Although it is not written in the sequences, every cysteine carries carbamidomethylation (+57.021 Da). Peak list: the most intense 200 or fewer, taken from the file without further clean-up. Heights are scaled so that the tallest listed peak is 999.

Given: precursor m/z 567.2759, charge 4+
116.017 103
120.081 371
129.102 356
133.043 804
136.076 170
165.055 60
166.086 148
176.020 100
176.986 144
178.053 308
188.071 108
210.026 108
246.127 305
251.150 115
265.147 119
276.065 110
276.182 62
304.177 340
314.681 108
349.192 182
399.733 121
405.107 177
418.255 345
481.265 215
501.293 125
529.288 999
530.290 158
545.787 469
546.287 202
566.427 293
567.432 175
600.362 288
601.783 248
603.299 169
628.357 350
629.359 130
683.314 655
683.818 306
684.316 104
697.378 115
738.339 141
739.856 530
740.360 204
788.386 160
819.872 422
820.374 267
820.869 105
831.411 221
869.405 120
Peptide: RFPQVCICDELPERQRY
Assignment confidence: 99%
PTMs: only the fixed ones
Molecular formula: C97H152N30O29S2
Calculated mass: 2265.0783 Da
Mass error: -1.7 ppm
Matched intensity: 71%
Organism: Macrostomum lignano
Measured neutral mass: 2265.074 Da
Residues whose order the peaks leave open: R1-F2, P3-Q4, L11-Y17
Identified fragments: 481.265 = y7++, 545.787 = y8++, 603.299 = y9++, 683.314 = y10++, 739.856 = y11++, 819.872 = y12++, 869.405 = y13++, 304.177 = b2+, 529.288 = b4+, 265.147 = b4++, 628.357 = b5+, 314.681 = b5++, 788.386 = b6+, 831.411 = y6-NH3+, 276.182 = a2+, 501.293 = a4+, 600.362 = a5+, 276.065 = internal CD, 405.107 = internal CDE, 120.081 = immonium F, 133.043 = immonium C(cam), 136.076 = immonium Y, 530.290 = b4+ isotope, 546.287 = y8++ isotope, 629.359 = b5+ isotope, 683.818 = y10++ isotope, 684.316 = y10++ 2nd isotope, 740.360 = y11++ isotope, 820.374 = y12++ isotope, 820.869 = y12++ 2nd isotope

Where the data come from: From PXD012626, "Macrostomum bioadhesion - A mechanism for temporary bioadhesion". The origin of the sample is Macrostomum lignano. Sample details: strain: DV1; material: adhesive footprints. Proteins were subjected to digestion with chymotrypsin. Instrument: Q Exactive; fragmentation: HCD.